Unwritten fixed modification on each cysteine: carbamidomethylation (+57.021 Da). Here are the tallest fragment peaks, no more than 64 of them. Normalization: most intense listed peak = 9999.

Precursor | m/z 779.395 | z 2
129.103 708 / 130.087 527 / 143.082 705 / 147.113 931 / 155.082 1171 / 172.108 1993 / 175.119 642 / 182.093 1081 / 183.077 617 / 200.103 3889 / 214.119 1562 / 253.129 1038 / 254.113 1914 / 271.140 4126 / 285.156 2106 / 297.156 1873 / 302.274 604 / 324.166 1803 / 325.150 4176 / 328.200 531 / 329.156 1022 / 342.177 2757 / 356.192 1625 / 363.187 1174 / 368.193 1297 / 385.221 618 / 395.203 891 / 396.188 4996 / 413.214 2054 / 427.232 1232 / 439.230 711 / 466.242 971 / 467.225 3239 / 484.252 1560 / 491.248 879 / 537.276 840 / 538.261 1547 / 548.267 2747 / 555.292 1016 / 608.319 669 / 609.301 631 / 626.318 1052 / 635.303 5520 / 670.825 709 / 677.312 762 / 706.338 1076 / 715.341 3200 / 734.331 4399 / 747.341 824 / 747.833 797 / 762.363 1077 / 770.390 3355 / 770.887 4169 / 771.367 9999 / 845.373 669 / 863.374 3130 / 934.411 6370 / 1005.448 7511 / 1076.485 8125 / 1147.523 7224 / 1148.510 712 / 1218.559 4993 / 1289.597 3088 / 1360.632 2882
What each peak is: 147.113 -> y1 +K | 537.276 -> y10++ | 329.156 -> b3 +RGD | 635.303 -> b11++ | 670.825 -> b12++ +A | 706.338 -> b13++ +A | 129.103 -> y1-H2O | 130.087 -> y1-NH3 | 770.390 -> prec-H2O++ | 770.887 -> prec-NH3++
Candidate: RGDRDMQPVVDAAK
Confidence: 0.90
PTMs: none
Elemental formula: C63H108N22O22S
Cleavages seen: 5 of 13
Species: Ectocarpus siliculosus
Precursor neutral mass: 1556.775 Da
Residues whose order the peaks leave open: R1-D3, D5-D11
Probably co-isolated: QAAAAAAAAEGEGGASEK (2+), giving 200.103 -> b2 | 271.140 -> b3 | 342.177 -> b4 | 363.187 -> y3 | 413.214 -> b5 | 484.252 -> b6 | 491.248 -> y5 | 548.267 -> y6 | 555.292 -> b7 | 677.312 -> y7 | 734.331 -> y8 | 863.374 -> y9 | 934.411 -> y10 | 1005.448 -> y11 | 1076.485 -> y12 | 1147.523 -> y13 | 1218.559 -> y14 | 1289.597 -> y15 | 1360.632 -> y16

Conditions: Taxonomy: Ectocarpus siliculosus. Conditions of this sample: strain: Ec32; material: histones from isolated nuclei; extract: acid-extracted histones, SDS-PAGE gel band, protease digest. Peptides were produced with trypsin as the protease. Fragment spectra were generated by HCD and measured on Q Exactive HF-X.